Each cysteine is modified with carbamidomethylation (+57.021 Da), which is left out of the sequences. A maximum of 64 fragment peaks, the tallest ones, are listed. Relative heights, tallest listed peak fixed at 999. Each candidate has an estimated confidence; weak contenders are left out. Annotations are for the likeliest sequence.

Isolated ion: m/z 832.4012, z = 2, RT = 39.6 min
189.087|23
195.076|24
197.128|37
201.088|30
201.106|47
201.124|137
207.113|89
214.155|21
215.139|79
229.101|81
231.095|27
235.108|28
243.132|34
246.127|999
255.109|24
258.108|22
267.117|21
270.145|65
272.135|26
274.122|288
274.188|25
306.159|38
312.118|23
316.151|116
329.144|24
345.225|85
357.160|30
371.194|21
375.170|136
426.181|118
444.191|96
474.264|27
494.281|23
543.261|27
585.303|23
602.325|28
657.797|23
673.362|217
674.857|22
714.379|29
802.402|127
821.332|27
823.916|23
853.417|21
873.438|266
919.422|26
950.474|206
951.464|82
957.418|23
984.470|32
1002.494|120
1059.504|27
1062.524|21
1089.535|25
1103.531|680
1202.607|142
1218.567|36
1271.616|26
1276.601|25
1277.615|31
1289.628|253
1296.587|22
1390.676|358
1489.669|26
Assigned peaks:
mz,ion
274.188,y2
345.225,y3
474.264,y4
602.325,y5
673.362,y6
802.402,y7
873.438,y8
1002.494,y9
1103.531,y10
1202.607,y11
1289.628,y12
1390.676,y13
274.122,b2
375.170,b3
1489.669,b14
585.303,y5-NH3
984.470,y9-H2O
1271.616,y12-H2O
357.160,b3-H2O
444.191,b4-H2O
543.261,b5-H2O
246.127,a2
189.087,int TS
197.128,int IT-H2O
201.088,int EA
215.139,int IT
231.095,int TE
258.108,int QE
329.144,int EAQ
Peptide call: CITSVTEAEAQEAVR
Certainty: confident
Theoretical neutral mass: 1662.7883 Da; Backbone bonds with an ion: 13 of 14; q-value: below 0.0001; Protein: Uncharacterized protein (LMXM_15_0250, E9AQ26); Organism: Leishmania mexicana
Apparently also in the isolation window: SLDIERPSYTNVNR, charge 2, m/z 832.42; its peaks: b2 201.124, b3 316.151, b6 714.379, y7 853.417, y8 950.474

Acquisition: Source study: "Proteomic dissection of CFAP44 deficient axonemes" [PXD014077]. Organism(s): Leishmania mexicana MHOM/GT/2001/U1103. The sample: strain: MHOM/GT/2001/U1103 Cas9 T7; material: flagellar skeletons (axonemes) of promastigotes; genotype: parental (Cas9 T7); extract: detergent- and salt-insoluble flagellar skeleton fraction. Proteins were proteolysed with trypsin. The mass spectrometer used was Q Exactive, with HCD as the fragmentation method.